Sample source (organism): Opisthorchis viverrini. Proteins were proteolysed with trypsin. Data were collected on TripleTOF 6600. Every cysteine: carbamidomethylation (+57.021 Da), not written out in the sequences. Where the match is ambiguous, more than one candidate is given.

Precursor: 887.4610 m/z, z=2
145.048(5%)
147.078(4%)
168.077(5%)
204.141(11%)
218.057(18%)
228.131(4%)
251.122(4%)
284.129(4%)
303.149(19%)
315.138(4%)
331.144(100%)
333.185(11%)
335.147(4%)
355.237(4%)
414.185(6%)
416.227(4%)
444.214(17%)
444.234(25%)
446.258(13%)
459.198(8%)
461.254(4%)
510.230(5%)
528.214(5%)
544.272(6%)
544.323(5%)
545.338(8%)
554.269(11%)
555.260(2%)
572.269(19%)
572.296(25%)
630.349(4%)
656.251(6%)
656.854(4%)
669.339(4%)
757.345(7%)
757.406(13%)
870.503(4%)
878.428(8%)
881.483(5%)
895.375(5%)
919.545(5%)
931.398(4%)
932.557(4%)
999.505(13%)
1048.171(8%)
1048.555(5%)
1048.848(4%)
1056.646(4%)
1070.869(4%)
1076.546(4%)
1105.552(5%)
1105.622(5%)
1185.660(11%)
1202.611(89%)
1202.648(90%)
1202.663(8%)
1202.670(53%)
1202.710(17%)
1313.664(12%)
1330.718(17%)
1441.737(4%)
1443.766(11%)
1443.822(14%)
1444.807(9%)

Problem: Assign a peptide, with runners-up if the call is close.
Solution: CGILQPGENFLVLEGK
Assignment confidence: near certain, 99%

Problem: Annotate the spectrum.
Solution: {"204.141": "y2", "333.185": "y3", "446.258": "y4", "545.338": "y5", "919.545": "y8", "1048.555": "y9", "1105.622": "y10", "1202.648": "y11", "1330.718": "y12", "1443.766": "y13", "218.057": "b2", "331.144": "b3", "444.234": "b4", "572.296": "b5", "669.339": "b6", "1441.737": "b13", "544.272": "y10-H2O++", "1185.660": "y11-NH3", "1313.664": "y12-NH3", "656.854": "y12-H2O++", "554.269": "b5-H2O", "555.260": "b5-NH3", "303.149": "a3", "878.428": "precursor-H2O++", "284.129": "internal PGE", "355.237": "internal ILQ"}